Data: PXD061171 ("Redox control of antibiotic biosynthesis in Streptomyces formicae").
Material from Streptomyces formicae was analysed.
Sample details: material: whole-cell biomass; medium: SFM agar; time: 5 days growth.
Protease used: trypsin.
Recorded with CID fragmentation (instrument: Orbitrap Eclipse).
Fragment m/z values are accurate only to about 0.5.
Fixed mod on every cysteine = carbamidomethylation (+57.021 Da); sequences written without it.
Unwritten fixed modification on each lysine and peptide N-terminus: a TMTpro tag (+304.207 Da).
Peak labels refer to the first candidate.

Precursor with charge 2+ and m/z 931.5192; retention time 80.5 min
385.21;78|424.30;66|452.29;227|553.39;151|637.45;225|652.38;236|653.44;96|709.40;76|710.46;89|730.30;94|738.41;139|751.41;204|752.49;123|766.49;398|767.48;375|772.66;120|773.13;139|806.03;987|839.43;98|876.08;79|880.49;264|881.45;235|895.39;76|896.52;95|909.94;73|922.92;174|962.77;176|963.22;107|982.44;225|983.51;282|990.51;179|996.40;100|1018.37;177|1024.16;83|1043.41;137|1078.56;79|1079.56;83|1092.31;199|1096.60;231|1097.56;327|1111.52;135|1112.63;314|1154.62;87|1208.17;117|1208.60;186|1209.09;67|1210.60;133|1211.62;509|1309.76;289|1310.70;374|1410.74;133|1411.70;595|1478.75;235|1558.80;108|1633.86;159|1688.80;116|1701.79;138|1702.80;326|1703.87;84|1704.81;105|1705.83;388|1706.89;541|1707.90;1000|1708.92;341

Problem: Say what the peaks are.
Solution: 385.21 y3 | 709.40 y7 | 766.49 y8 | 895.39 y9 | 982.44 y10 | 1111.52 y11 | 1210.60 y12 | 1309.76 y13 | 1410.74 y14 | 452.29 b1 | 553.39 b2 | 652.38 b3 | 751.41 b4 | 880.49 b5 | 1096.60 b7 | 1078.56 b7-H2O | 424.30 a1 | 653.44 b3 M+1 | 752.49 b4 M+1

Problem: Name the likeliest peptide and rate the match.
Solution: FTVVESEGPGGLPLR (99%)

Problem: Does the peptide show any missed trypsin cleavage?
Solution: Count: 0.

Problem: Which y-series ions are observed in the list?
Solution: y3, y7, y8, y9, y10, y11, y12, y13 and y14.

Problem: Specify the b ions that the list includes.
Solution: b1, b2, b3, b4, b5 and b7.

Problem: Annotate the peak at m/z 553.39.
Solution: Identity of m/z 553.39: b2 - the first 2 residues (FT), charge 1+.